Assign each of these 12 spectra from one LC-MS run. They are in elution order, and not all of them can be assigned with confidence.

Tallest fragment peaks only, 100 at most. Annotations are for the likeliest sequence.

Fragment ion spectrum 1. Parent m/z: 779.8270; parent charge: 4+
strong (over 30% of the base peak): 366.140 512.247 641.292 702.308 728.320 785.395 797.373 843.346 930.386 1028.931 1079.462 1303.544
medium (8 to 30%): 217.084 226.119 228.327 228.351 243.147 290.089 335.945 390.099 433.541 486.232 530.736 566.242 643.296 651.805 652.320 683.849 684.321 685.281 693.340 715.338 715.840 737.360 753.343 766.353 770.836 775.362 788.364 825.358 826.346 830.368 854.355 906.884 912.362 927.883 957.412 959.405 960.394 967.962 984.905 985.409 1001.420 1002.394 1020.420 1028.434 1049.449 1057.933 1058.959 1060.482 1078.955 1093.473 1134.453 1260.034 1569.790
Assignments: 512.247 is y4, 641.292 is y5 +E, 728.320 is y6 +S, 843.346 is y7 +D, 930.386 is y8 +S, 1001.420 is y9 +A, 1303.544 is y12 +TSN, 984.905 is y18²⁺, 1028.434 is y19²⁺ +S, 1078.955 is y20²⁺ +T, 243.147 is b2 +NK, 486.232 is b4 +DQ, 702.308 is b6 +SE, 830.368 is b7 +Q, 959.405 is b8 +E, 530.736 is b9²⁺ +T, 906.884 is b16²⁺, 957.412 is b17²⁺ +T, 1057.933 is b19²⁺ +SN, 1093.473 is b20²⁺ +A, 912.362 is y8-H2O, 825.358 is y15-H2O²⁺, 1134.453 is y21-H2O²⁺, 226.119 is b2-NH3, 685.281 is b6-NH3, 1049.449 is b19-NH3²⁺, 217.084 is int SE, 985.409 is y18²⁺ M+1, 1028.931 is y19²⁺ M+1, 1079.462 is y20²⁺ M+1
Candidate: NKDQSEQETSDADQHVTSNASDSESSYR via the M+1 peak
ID confidence: 90%
Chemical formula: C121H187N39O58 | Matched intensity: 58%

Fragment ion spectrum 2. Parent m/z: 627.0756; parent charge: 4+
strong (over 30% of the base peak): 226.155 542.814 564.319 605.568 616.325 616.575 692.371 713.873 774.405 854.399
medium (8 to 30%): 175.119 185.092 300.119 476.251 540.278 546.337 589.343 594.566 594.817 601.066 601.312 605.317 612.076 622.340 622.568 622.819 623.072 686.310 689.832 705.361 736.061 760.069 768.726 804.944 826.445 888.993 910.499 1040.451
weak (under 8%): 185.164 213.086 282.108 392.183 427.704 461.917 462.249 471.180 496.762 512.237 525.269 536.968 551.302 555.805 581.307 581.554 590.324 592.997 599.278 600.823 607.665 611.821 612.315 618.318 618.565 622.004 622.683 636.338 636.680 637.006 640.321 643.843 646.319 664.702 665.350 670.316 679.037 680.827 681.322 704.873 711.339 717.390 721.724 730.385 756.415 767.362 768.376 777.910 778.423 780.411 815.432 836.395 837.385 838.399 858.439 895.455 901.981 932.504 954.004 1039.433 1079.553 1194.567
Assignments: 175.119 is y1 +R, 589.343 is y5, 858.439 is y8 +PGD, 564.319 is y10²⁺ +LR, 665.350 is y12²⁺ +SD, 713.873 is y13²⁺ +P, 476.251 is y13³⁺, 777.910 is y14²⁺ +K, 826.445 is y15²⁺ +P, 551.302 is y15³⁺, 910.499 is y17²⁺ +PA, 954.004 is y18²⁺ +S, 636.338 is y18³⁺, 679.037 is y19³⁺ +K, 736.061 is y21³⁺ +GN, 774.405 is y22³⁺ +D, 605.317 is y23⁴⁺ +P, 185.092 is b2 +SP, 300.119 is b3 +D, 471.180 is b5 +GN, 599.278 is b6 +K, 686.310 is b7 +S, 392.183 is b8²⁺ +P, 854.399 is b9 +A, 427.704 is b9²⁺, 1079.553 is b11 +PK, 540.278 is b11²⁺, 689.832 is b14²⁺ +PSD, 601.312 is b18³⁺, 555.805 is y10-NH3²⁺, 704.873 is y13-H2O²⁺, 705.361 is y13-NH3²⁺, 901.981 is y17-NH3²⁺, 282.108 is b3-H2O, 836.395 is b9-H2O, 837.385 is b9-NH3, 680.827 is b14-H2O²⁺, 681.322 is b14-NH3²⁺, 815.432 is b16-H2O²⁺, 622.568 is precursor-H2O⁴⁺, 622.819 is precursor-NH3⁴⁺, 213.086 is int PD, 226.155 is int PK, 525.269 is int PKPSD, 605.568 is y23⁴⁺ M+1, 623.072 is precursor-NH3⁴⁺ M+1
Candidate: SPDGNKSPAPKPSDLRPGDVSGK(+43.01)R
ID confidence: 55%
Could also be: SPDGNKSPAPK(+43.01)PSDLRPGDVSGKR (prob. 15%)
Too few site-determining ions to place the modification firmly.

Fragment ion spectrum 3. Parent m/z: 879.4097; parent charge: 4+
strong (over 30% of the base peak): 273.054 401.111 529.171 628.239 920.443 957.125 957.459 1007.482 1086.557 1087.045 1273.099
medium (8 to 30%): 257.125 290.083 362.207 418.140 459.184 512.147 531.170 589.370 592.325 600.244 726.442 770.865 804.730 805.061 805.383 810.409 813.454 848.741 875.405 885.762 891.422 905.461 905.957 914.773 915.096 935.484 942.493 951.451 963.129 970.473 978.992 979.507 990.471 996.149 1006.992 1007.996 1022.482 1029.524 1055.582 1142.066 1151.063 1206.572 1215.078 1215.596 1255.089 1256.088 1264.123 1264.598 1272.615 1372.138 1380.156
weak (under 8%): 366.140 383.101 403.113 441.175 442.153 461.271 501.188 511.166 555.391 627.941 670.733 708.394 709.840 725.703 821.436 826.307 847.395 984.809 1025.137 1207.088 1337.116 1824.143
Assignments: 362.207 is y3 +TNK, 461.271 is y4 +V, 589.370 is y5 +K, 813.454 is y7 +SH, 942.493 is y8 +E, 1055.582 is y9 +I, 592.325 is y10²⁺ +Q, 821.436 is y14²⁺, 935.484 is y16²⁺ +DL, 978.992 is y17²⁺ +S, 1029.524 is y18²⁺ +T, 1086.557 is y19²⁺ +N, 1151.063 is y20²⁺ +E, 1215.078 is y21²⁺ +Q, 810.409 is y21³⁺, 1272.615 is y22²⁺ +D, 848.741 is y22³⁺, 891.422 is y23³⁺ +Q, 1380.156 is y24²⁺ +S, 920.443 is y24³⁺, 963.129 is y25³⁺ +Q, 996.149 is y26³⁺ +V, 273.054 is b2 +C(+39.99)E, 401.111 is b3 +Q, 529.171 is b4 +Q, 628.239 is b5 +V, 970.473 is y17-NH3²⁺, 1142.066 is y20-H2O²⁺, 1206.572 is y21-NH3²⁺, 1264.123 is y22-NH3²⁺, 383.101 is b3-H2O, 511.166 is b4-H2O, 512.147 is b4-NH3, 826.307 is b7-NH3, 600.244 is a5, 257.125 is int QQ, 459.184 is int QSQD
Candidate: C(+39.99)EQQVQSQDQENTSDLKNSEQIESHKVTNK
ID confidence: 75%

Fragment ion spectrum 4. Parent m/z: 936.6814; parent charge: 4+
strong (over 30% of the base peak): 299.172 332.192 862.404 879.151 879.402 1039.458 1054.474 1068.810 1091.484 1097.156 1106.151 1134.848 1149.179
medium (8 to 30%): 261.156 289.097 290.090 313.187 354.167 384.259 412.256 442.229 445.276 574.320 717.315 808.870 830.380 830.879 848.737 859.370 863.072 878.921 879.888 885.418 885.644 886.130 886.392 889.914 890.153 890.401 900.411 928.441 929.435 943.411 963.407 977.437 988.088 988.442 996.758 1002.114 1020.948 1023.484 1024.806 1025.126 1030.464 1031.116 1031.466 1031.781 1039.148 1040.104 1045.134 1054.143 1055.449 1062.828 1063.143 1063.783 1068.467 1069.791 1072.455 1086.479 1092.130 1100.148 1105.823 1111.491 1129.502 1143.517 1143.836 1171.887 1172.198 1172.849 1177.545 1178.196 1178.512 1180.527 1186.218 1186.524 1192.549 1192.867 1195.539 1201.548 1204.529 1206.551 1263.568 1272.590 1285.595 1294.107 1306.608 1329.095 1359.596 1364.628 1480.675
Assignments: no assignments
Candidate: no peptide assigned

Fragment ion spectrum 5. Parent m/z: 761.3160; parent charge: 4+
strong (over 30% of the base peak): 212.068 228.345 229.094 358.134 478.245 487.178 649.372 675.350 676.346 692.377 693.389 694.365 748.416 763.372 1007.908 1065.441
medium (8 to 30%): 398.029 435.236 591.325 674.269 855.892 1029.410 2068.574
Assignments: 478.245 is y3 +C(+57.02)K(+43.01)K, 591.325 is y4 +I, 692.377 is y5 +T, 229.094 is b2 +NN, 358.134 is b3 +E, 487.178 is b4 +E, 675.350 is y5-NH3, 212.068 is b2-NH3
Candidate: NNEEWTVDSC(+57.02)TEC(+57.02)HC(+57.02)QNSVTIC(+57.02)K(+43.01)K
ID confidence: 40%

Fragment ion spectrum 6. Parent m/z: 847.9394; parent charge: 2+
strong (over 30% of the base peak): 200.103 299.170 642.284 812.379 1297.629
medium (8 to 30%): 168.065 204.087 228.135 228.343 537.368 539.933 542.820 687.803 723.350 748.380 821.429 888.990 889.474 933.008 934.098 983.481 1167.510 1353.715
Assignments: 642.284 is y6, 812.379 is y8 +GI, 983.481 is y9 +K(+43.01), 1297.629 is y12 +SNL, 748.380 is y14²⁺ +VV, 200.103 is b2 +AQ, 299.170 is b3 +V, 228.135 is int QV
Candidate: AQVVSNLK(+43.01)GISM(+15.99)SSSK
ID confidence: 40%

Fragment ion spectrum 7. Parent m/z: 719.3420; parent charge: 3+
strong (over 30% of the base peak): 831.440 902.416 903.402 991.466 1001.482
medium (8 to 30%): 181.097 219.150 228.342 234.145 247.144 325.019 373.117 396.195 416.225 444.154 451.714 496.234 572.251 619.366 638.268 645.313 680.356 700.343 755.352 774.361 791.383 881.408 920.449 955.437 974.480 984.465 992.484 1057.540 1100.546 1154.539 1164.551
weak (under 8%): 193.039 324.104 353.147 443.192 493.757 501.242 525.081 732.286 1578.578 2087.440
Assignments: 619.366 is y5, 831.440 is y7 +PD, 416.225 is y7²⁺, 991.466 is y8 +C(+57.02), 496.234 is y8²⁺, 1154.539 is y9 +Y, 881.408 is y14²⁺, 247.144 is b2 +FV, 645.313 is b5 +FHN, 774.361 is b6 +E, 902.416 is b7 +Q, 451.714 is b7²⁺, 1001.482 is b8 +V, 501.242 is b8²⁺, 1164.551 is b9 +Y, 443.192 is b7-NH3²⁺, 984.465 is b8-NH3, 219.150 is a2, 324.104 is int YC(+57.02), 373.117 is int C(+57.02)PD, 444.154 is int PDC(+57.02)A, 572.251 is int PDC(+57.02)AK, 700.343 is int PDC(+57.02)AKK
Candidate: FVFHNEQVYC(+57.02)PDC(+57.02)AKKL via the M+1 peak
ID confidence: 99%
Chemical formula: C97H143N25O27S2 | Matched intensity: 67% | Organism: Mus musculus

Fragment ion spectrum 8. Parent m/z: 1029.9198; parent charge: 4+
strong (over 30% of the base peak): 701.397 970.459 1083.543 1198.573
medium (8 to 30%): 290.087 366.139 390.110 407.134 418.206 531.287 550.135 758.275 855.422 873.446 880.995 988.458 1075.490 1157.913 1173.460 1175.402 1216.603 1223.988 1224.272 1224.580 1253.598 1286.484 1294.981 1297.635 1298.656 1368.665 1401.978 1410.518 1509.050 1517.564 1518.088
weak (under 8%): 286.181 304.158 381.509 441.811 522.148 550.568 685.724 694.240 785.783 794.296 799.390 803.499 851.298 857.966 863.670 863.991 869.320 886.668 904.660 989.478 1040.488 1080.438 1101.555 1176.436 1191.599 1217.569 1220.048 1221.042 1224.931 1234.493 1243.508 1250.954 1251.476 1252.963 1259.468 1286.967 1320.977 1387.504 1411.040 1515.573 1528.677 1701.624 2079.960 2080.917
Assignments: no assignments
Candidate: unassigned

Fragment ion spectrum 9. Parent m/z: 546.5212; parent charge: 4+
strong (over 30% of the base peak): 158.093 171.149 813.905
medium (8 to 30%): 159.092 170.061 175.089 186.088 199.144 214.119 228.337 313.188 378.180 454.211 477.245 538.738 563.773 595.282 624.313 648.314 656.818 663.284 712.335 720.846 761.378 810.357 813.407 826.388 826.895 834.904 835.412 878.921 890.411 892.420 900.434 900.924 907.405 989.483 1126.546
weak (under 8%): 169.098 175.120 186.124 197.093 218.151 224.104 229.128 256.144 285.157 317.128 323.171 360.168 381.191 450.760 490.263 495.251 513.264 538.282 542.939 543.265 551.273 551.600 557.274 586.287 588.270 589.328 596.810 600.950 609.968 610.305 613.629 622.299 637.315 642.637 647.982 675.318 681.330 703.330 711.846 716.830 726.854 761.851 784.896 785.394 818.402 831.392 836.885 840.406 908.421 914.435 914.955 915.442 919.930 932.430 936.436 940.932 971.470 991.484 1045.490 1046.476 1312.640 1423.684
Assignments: no assignments
Candidate: unidentified

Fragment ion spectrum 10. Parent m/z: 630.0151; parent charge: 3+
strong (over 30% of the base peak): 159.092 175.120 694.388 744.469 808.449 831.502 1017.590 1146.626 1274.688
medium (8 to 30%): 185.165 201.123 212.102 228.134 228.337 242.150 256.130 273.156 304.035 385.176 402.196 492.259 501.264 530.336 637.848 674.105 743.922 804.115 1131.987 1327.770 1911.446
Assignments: 175.120 is y1 +R, 530.336 is y4 +NIK, 744.469 is y6 +LT, 831.502 is y7 +S, 1017.590 is y8 +W, 1146.626 is y9 +E, 1274.688 is y10 +Q, 637.848 is y10²⁺, 694.388 is y11²⁺ +I, 743.922 is y12²⁺ +V, 808.449 is y13²⁺ +E, 273.156 is b2 +TK(+43.01), 402.196 is b3 +E, 501.264 is b4 +V, 256.130 is b2-NH3, 385.176 is b3-NH3, 201.123 is int SL, 228.134 is int NI, 242.150 is int IQ, 159.092 is imm W
Candidate: TK(+43.01)EVIQEWSLTNIKR
ID confidence: 90%
Chemical formula: C83H138N24O26 | Matched intensity: 83% | Organism: Mus musculus

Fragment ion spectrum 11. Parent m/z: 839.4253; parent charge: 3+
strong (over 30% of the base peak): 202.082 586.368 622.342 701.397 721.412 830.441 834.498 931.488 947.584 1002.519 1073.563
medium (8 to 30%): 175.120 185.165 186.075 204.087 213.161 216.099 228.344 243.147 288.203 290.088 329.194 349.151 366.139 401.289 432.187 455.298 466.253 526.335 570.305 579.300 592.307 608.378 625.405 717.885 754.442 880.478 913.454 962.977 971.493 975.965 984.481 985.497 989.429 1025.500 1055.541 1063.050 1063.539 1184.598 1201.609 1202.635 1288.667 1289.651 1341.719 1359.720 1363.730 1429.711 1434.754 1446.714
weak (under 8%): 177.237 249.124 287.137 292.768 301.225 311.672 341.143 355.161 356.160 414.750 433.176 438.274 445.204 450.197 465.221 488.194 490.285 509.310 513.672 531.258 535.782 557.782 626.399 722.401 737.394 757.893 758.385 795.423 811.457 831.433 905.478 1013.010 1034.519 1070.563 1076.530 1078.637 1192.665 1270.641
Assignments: 175.120 is y1 +R, 288.203 is y2 +L, 401.289 is y3 +L, 586.368 is y5 +GQ, 701.397 is y6 +D, 830.441 is y7 +E, 931.488 is y8 +T, 466.253 is y8²⁺, 1002.519 is y9 +A, 1073.563 is y10 +A, 1201.609 is y11 +Q, 1288.667 is y12 +S, 1446.714 is y14 +SA, 213.161 is b2 +LV, 455.298 is b4 +AK(+43.01), 526.335 is b5 +A, 625.405 is b6 +V, 754.442 is b7 +E, 811.457 is b8 +G, 971.493 is b9 +C(+57.02), 1070.563 is b10 +V, 535.782 is b10²⁺, 579.300 is b11²⁺ +S, 757.893 is b15²⁺, 985.497 is y9-NH3, 1055.541 is y10-H2O, 1184.598 is y11-NH3, 592.307 is y11-H2O²⁺, 1270.641 is y12-H2O, 1429.711 is y14-NH3, 438.274 is b4-NH3, 509.310 is b5-NH3, 608.378 is b6-NH3, 570.305 is b11-H2O²⁺, 185.165 is a2, 216.099 is int SQ, 243.147 is int AK(+43.01), 287.137 is int ASQ
Candidate: LVAK(+43.01)AVEGC(+57.02)VSASQAATEDGQLLR
ID confidence: 90%
Chemical formula: C104H178N32O38S | Matched intensity: 52% | Organism: Mus musculus

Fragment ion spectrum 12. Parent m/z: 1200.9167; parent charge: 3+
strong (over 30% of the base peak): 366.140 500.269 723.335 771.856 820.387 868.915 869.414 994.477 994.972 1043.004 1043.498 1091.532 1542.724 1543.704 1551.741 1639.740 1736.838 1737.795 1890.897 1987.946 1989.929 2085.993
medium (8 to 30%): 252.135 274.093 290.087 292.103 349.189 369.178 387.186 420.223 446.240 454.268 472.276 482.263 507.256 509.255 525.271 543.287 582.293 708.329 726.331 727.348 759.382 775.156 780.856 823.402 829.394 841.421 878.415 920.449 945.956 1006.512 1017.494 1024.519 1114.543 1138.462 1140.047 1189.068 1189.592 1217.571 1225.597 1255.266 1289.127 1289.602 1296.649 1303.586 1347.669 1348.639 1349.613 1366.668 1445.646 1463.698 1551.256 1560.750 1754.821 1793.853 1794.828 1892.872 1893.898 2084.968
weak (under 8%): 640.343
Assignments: no assignments
Candidate: no reliable match

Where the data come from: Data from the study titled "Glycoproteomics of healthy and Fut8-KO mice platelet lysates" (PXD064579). Derived from Mus musculus. The sample: material: platelet lysate; extract: HILIC glycopeptide enrichment of tryptic peptides. Digestion enzyme: trypsin. Spectra were recorded on Orbitrap Exploris 480 using HCD fragmentation.